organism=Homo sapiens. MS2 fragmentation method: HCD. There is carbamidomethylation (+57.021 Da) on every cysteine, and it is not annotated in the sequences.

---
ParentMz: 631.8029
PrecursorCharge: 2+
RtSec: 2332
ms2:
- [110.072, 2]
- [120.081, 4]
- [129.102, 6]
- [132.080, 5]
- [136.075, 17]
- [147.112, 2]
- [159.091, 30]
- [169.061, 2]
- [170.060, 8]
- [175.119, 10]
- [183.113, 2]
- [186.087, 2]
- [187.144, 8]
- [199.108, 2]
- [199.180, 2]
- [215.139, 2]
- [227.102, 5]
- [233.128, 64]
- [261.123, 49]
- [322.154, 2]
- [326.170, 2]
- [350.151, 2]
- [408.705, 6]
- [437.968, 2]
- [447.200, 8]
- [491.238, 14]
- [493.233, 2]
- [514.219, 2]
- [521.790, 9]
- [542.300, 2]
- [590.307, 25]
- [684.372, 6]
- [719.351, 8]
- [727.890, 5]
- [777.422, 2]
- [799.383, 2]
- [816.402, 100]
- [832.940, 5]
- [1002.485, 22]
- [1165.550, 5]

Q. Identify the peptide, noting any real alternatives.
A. PYWPEVGMQR (very high, 99%)

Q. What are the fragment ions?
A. y7 = 816.40 | a2 = 233.13 | b2 = 261.12 | imm W = 159.09 | y5 = 590.31 | y8 = 1002.49 | imm Y = 136.08 | y4 = 491.24 | y1 = 175.12 | y6 = 719.35 | b3 = 447.20 | y7 2+ = 408.71 | int PE = 227.10 | y9 = 1165.55 | int YW = 350.15 | y7-NH3 = 799.38 | int PEV = 326.17 | int PE-CO = 199.11 | y8-NH3 2+ = 493.23 | int YW-CO = 322.15

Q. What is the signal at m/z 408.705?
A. The annotation at m/z 408.705 is y7 2+, which stands for the last 7 residues (PEVGMQR), charge 2+.